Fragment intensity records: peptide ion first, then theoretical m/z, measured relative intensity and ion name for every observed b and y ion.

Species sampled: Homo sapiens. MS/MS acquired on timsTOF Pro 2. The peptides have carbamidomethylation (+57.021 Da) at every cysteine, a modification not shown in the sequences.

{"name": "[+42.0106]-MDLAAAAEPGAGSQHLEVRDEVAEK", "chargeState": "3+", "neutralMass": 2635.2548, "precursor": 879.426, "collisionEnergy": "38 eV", "masses": [289.085, 347.193, 402.169, 473.206, 473.254, 544.244, 575.304, 615.281, 686.318, 770.392, 798.902, 815.360, 846.432, 862.932, 911.458, 945.500, 975.979, 1011.498, 1047.016, 1074.543, 1082.535, 1096.008, 1118.054, 1232.109], "heights": [30, 52, 73, 70, 26, 68, 29, 67, 41, 45, 43, 25, 35, 43, 58, 27, 53, 100, 38, 18, 47, 31, 10, 33], "ann": ["b2", "y3", "b3", "b4", "y8(2+)", "b5", "y5", "b6", "b7", "y13(2+)", "y14(2+)", "b8", "y7", "y16(2+)", "y17(2+)", "y8", "y18(2+)", "y19(2+)", "y20(2+)", "y9", "y21(2+)", "b21(2+)", "y22(2+)", "y24(2+)"]}

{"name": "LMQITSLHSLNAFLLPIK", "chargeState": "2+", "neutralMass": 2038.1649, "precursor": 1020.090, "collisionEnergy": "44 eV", "masses": [357.250, 470.334, 583.418, 674.354, 787.438, 915.566, 924.497, 1115.682, 1252.741, 1569.846], "heights": [100, 78, 67, 100, 38, 70, 85, 26, 12, 56], "ann": ["y3", "y4", "y5", "b6", "b7", "y8", "b8", "y10", "y11", "b14"]}

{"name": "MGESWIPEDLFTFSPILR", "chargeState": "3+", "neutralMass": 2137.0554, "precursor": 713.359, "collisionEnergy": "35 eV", "masses": [498.340, 585.372, 591.223, 669.359, 704.307, 732.440, 833.488, 980.556], "heights": [98, 72, 74, 90, 49, 61, 59, 100], "ann": ["y4", "y5", "b5", "y11(2+)", "b6", "y6", "y7", "y8"]}

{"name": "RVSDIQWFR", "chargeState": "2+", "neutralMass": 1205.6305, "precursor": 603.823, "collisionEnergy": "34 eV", "masses": [458.236, 508.267, 571.320, 636.325, 699.378, 749.409, 864.436, 885.458, 951.468, 1032.526, 1050.537], "heights": [100, 63, 86, 52, 55, 96, 57, 29, 27, 50, 58], "ann": ["b4", "y3", "b5", "y4", "b6", "y5", "y6", "b7", "y7", "b8", "y8"]}

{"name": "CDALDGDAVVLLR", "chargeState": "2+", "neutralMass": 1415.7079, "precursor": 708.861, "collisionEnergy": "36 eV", "masses": [276.065, 347.102, 401.287, 460.186, 599.424, 842.509, 957.536, 1070.620, 1256.684], "heights": [91, 62, 74, 100, 59, 75, 30, 23, 25], "ann": ["b2", "b3", "y3", "b4", "y5", "y8", "y9", "y10", "y12"]}

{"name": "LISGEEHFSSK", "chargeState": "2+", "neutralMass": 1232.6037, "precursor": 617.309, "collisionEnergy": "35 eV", "masses": [314.207, 321.177, 468.245, 500.271, 605.304, 734.347, 863.389, 920.411, 1000.473, 1007.443, 1087.505, 1120.527], "heights": [46, 33, 39, 44, 78, 74, 34, 92, 35, 100, 7, 48], "ann": ["b3", "y3", "y4", "b5", "y5", "y6", "y7", "y8", "b9", "y9", "b10", "y10"]}

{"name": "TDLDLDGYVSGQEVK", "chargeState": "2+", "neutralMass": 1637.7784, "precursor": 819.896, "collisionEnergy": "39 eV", "masses": [217.082, 330.166, 375.224, 445.193, 558.277, 560.304, 647.336, 673.304, 730.325, 746.404, 893.389, 909.468, 966.489, 992.457, 1081.516, 1194.600, 1309.627, 1393.612, 1422.711], "heights": [25, 6, 69, 63, 45, 50, 100, 45, 31, 92, 53, 38, 69, 6, 43, 27, 27, 50, 25], "ann": ["b2", "b3", "y3", "b4", "b5", "y5", "y6", "b6", "b7", "y7", "b8", "y8", "y9", "b9", "y10", "y11", "y12", "b13", "y13"]}

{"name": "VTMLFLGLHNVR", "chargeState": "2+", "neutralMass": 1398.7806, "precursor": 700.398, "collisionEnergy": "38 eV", "masses": [525.289, 592.316, 695.395, 762.422, 808.479, 955.547, 1068.631, 1199.672, 1225.676, 1300.719], "heights": [100, 48, 81, 59, 57, 30, 59, 46, 9, 10], "ann": ["y4", "b5", "y6", "b7", "y7", "y8", "y9", "y10", "b11", "y11"]}

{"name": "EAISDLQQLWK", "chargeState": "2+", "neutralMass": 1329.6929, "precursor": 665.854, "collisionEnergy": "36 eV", "masses": [333.192, 401.203, 446.276, 516.230, 574.335, 629.314, 702.393, 757.373, 815.477, 885.431, 930.504, 998.515, 1017.536, 1130.620, 1184.595, 1201.658], "heights": [59, 45, 33, 19, 52, 16, 49, 18, 37, 10, 50, 24, 100, 22, 17, 12], "ann": ["y2", "b4", "y3", "b5", "y4", "b6", "y5", "b7", "y6", "b8", "y7", "b9", "y8", "y9", "b10", "y10"]}

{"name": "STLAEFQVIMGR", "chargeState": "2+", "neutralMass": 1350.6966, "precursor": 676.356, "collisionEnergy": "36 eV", "masses": [302.171, 363.181, 373.208, 476.265, 575.333, 649.319, 703.392, 777.378, 850.460, 876.446, 979.503, 1050.540, 1163.624], "heights": [77, 66, 50, 18, 81, 39, 63, 59, 100, 53, 51, 83, 39], "ann": ["b3", "y3", "b4", "y4", "y5", "b6", "y6", "b7", "y7", "b8", "y8", "y9", "y10"]}